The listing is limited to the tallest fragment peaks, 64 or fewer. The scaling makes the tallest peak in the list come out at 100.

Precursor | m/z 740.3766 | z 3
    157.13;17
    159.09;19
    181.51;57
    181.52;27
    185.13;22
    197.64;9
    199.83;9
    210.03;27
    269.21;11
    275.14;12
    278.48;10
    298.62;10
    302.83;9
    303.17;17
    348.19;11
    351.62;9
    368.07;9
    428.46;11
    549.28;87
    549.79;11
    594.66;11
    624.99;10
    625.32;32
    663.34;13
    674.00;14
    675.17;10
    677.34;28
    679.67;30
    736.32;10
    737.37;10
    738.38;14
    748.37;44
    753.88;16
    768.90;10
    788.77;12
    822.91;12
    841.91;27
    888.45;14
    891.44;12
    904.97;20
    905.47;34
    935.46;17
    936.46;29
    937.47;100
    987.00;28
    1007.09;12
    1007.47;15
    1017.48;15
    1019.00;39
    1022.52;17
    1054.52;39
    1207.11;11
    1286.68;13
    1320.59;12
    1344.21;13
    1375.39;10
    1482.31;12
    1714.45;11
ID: IAYPM(+15.99)NRPVGAVWAQPGYGR
Est. probability: 0.90
Elemental formula: C101H151N29O26S; Calculated monoisotopic mass: 2218.1106 Da; Mass error: -1.2 ppm; Share of listed intensity explained: 23%; Measured neutral mass: 2218.108 Da; Order not shown by the fragments: I1-A2, P4-W13, P16-R20
Peak labels:
549.28  y_5
275.14  y_5²⁺
677.34  y_6
748.37  y_7
936.46  y_17²⁺
185.13  b_2
348.19  b_3
157.13  a_2
159.09  imm W

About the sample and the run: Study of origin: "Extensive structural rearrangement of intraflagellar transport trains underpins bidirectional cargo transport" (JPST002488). Source species: Chlamydomonas reinhardtii. Deciliated cilia cross-linked in situ with 1 mM DSSO, acetone precipitated, reduced, alkylated, digested with trypsin/LysC, C18 desalted, fractionated by Superdex 30 size exclusion chromatography; Orbitrap Eclipse LC-MS with FAIMS at several compensation voltages. Sample details: strain: CC-4422 (dhc1b-3, mt+); genotype: dhc1b-3 temperature-sensitive dynein-2 heavy chain mutant; material: cilia; treatment: 34 °C for 10 hours, in situ DSSO cross-linking; medium: Tris-acetate-phosphate (TAP); extract: DSSO cross-linked peptides, size exclusion chromatography fraction; fraction: SEC C4. Digested with trypsin. Instrument used: Orbitrap Eclipse.